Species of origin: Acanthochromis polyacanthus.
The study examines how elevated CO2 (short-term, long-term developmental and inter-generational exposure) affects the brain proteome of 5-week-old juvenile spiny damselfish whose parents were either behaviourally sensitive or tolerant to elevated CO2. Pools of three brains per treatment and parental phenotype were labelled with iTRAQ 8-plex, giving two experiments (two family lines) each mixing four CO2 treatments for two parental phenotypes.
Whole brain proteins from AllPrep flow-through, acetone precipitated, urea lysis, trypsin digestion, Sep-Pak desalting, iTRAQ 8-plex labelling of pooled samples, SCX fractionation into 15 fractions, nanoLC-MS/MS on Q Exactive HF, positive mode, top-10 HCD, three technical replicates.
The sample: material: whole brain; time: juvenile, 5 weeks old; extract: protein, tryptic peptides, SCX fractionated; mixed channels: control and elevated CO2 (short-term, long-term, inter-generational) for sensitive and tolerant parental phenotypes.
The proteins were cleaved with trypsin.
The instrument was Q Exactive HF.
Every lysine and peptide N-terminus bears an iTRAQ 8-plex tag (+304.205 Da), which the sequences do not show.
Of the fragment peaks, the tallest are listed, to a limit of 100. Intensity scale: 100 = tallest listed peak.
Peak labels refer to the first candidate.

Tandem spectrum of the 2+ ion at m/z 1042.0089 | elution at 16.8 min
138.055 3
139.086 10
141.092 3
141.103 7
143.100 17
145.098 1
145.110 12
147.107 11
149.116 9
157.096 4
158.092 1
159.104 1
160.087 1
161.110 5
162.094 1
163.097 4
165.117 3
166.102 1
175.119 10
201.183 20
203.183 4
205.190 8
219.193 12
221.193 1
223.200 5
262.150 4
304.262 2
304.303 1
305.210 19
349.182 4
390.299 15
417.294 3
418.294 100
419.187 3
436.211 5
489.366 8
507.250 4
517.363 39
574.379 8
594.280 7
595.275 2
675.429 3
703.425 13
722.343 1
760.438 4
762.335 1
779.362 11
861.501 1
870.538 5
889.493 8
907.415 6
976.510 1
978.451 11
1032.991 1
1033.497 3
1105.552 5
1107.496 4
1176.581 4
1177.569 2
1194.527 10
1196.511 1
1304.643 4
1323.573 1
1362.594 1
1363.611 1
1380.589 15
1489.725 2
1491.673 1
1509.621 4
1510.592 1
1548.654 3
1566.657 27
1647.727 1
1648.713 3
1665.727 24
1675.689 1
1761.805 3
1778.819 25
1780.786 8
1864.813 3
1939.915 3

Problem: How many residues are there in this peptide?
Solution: Residues: 18.

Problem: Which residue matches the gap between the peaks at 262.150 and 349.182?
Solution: A difference of 87.032 is observed; it matches serine (S), residue mass 87.032.

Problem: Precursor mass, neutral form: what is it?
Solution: First m/z − 1.00728, then × 2: 2082.003 Da.

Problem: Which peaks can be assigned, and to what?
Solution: y1 +R (175.12), y2 +S (262.15), y3 +S (349.18), y4 +S (436.21), y5 +A (507.25), y6 +S (594.28), y7 +Q (722.34), y8 +G (779.36), y9 +Q (907.42), y10 +A (978.45), y11 +E (1107.50), y12 +S (1194.53), y13 +E (1323.57), y14 +G (1380.59), y15 +E (1509.62), y16 +G (1566.66), y17 +V (1665.73), b1 +L (418.29), b2 +V (517.36), b3 +G (574.38), b4 +E (703.43), b5 +G (760.44), b6 +E (889.49), b7 +S (976.51), b8 +E (1105.55), b9 +A (1176.58), b10 +Q (1304.64), b12 +GQ (1489.73), y1-NH3 (158.09), y4-NH3 (419.19), y8-NH3 (762.34), y14-H2O (1362.59), y16-H2O (1548.65), y17-H2O (1647.73), y17-NH3 (1648.71), a1 (390.30), a2 (489.37), a4 (675.43), precursor-H2O^2+ (1032.99), precursor-NH3^2+ (1033.50), internal-VG (157.10), cleaved tag (305.21)

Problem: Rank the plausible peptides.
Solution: LVGEGESEAQGQSASSSR, 99%

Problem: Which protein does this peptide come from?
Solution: Prefoldin subunit 2 (A0A3Q1I0W0), residues 146 to 163.

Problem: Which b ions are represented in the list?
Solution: b1, b2, b3, b4, b5, b6, b7, b8, b9, b10 and b12.

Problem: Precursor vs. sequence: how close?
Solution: Calculation gives m/z 1042.0139, hence an error of -4.8 ppm.

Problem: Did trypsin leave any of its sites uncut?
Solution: Missed cleavages: none.